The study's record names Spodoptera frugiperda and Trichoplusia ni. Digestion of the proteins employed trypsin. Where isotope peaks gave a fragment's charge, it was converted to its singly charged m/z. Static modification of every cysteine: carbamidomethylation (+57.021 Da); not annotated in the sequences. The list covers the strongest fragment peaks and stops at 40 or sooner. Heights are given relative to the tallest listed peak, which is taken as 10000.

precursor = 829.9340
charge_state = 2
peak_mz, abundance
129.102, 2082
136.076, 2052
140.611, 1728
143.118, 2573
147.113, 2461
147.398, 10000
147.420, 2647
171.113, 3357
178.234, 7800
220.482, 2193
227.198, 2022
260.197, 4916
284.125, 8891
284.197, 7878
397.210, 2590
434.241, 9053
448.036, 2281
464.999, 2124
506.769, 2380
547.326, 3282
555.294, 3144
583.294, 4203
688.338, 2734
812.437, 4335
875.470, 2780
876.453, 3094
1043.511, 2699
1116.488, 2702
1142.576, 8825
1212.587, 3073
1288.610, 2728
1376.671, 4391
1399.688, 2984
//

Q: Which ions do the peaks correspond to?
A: {"y1-H2O": 129.102, "Y immonium": 136.076, "a2": 143.118, "y1": 147.113, "b2": 171.113, "y2": 260.197, "b3": 284.197, "y8 2+": 506.769, "y11 2+": 688.338, "y7": 875.470, "b9": 1043.511, "b10": 1142.576, "y10": 1212.587, "b12": 1399.688}

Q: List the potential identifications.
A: GLLYAEHMQVQELK
How sure: confident, 99%

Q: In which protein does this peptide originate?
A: Vam6/Vps39-like protein (LOC113496082, A0A7E5VRT2, Trichoplusia ni), residues 792 to 805.

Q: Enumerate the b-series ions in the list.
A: b2, b3, b9, b10 and b12.